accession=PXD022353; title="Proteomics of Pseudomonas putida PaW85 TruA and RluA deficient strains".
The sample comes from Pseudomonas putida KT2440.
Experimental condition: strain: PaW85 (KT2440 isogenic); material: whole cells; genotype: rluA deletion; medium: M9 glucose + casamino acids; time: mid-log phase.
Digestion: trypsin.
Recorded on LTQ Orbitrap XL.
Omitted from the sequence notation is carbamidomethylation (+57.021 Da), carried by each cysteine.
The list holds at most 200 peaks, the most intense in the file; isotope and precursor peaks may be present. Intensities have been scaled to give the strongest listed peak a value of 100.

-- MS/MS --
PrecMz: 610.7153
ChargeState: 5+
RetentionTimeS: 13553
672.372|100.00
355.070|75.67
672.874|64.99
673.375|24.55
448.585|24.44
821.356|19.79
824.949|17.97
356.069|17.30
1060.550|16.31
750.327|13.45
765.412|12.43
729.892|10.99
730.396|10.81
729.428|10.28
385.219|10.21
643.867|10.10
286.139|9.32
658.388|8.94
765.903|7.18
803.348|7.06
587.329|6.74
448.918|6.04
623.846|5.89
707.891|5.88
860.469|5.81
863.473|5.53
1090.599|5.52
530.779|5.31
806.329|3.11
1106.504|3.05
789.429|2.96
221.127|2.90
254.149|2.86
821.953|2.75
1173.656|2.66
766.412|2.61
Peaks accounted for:
254.149 → internal PGV
286.139 → internal LGD
385.219 → y3
448.585 → y12+++
448.918 → y12+++ isotope
623.846 → y11++
672.372 → y12++
672.874 → y12++ isotope
673.375 → y12++ 2nd isotope
729.892 → y13++
730.396 → y13++ isotope
750.327 → b7
765.412 → y14++
803.348 → b8-H2O
821.356 → b8
821.953 → y15++
863.473 → y7
1090.599 → y9
1106.504 → b11
Top candidate: IATGEYDALGDISTLADPGVVQHLIDTHK, 85%
Mods: none; Formula: C134H213N35O46; Calculated monoisotopic mass: 3048.5404 Da; Explained intensity: 63%; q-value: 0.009; Protein match: Acetyl-coenzyme A synthetase 1 (acsA1, Q88EH6); Precursor neutral mass: 3048.540 Da